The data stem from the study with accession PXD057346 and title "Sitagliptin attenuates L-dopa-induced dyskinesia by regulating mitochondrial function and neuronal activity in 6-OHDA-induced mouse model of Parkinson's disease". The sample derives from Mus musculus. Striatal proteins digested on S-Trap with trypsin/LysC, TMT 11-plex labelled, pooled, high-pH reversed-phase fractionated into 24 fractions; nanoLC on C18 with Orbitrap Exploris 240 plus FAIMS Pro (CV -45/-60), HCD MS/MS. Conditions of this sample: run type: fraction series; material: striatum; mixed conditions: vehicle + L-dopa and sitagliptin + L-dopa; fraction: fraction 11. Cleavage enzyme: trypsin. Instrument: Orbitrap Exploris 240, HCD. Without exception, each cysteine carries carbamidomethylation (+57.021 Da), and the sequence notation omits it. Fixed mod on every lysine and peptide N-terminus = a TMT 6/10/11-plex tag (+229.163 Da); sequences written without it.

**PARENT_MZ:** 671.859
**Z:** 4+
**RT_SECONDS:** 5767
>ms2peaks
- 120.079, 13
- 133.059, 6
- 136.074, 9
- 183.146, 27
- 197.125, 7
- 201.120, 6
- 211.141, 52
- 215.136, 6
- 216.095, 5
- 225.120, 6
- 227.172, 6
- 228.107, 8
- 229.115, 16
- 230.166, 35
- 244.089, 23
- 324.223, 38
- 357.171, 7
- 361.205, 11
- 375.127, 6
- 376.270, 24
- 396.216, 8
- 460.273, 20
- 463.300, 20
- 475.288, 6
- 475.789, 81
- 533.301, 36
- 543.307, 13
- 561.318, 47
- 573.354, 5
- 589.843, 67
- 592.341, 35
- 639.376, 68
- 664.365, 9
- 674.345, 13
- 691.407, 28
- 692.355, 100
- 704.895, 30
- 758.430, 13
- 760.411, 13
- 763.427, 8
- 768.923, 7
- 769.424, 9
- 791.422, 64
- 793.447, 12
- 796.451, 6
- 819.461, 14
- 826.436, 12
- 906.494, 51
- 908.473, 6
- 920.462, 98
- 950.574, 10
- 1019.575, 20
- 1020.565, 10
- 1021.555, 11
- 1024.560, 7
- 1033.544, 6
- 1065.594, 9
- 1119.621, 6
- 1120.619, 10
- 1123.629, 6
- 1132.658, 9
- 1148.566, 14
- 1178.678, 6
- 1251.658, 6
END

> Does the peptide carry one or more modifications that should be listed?
No reportable modification.

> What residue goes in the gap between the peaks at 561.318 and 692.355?
The distance between the peaks is 131.037, which fits the residue mass of methionine (M), 131.040.

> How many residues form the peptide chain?
A total of 17 residues.

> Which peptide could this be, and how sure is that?
MVTMVEIDQMVIDGCKK (99%)

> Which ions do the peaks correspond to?
376.270 → y1
950.574 → y4
475.789 → y4^2+
1065.594 → y5
533.301 → y5^2+
1178.678 → y6
589.843 → y6^2+
639.376 → y7^2+
704.895 → y8^2+
768.923 → y9^2+
826.436 → y10^2+
361.205 → b1
460.273 → b2
561.318 → b3
692.355 → b4
791.422 → b5
920.462 → b6
1033.544 → b7
1148.566 → b8
760.411 → y9-NH3^2+
543.307 → b3-H2O
674.345 → b4-H2O
664.365 → a4
763.427 → a5
201.120 → internal VT
216.095 → internal DQ-CO
229.115 → internal VE
244.089 → internal DQ
357.171 → internal IDQ
375.127 → internal DQM
230.166 → cleaved tag
769.424 → y9^2+ 13C